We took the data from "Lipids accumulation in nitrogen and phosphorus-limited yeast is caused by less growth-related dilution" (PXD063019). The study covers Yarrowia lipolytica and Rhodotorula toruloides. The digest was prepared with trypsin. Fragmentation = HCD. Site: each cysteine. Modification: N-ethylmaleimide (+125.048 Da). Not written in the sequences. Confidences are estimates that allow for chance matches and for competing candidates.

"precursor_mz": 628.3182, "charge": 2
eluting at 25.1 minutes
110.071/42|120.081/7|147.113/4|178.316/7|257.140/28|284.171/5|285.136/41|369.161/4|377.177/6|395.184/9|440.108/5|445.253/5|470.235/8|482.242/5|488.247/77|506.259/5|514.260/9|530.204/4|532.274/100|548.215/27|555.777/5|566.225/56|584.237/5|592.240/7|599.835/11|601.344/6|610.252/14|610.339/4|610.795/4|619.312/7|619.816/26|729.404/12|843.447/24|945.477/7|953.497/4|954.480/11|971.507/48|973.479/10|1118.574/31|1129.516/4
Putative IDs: {"HFQNGAGVNVGR": "99%"}
Modified residues: none
Mass error: +0.1 ppm
Share of listed intensity explained: 39%
Measured neutral mass: 1254.622 Da
Order taken from the database: G5-A6, G7-V8, N9-R12
Peak labels: 445.253: y4 | 601.344: y6 | 729.404: y8 | 843.447: y9 | 971.507: y10 | 1118.574: y11 | 285.136: b2 | 954.480: y10-NH3 | 395.184: b3-H2O | 257.140: a2 | 619.312: prec-H2O 2+ | 110.071: immonium H | 120.081: immonium F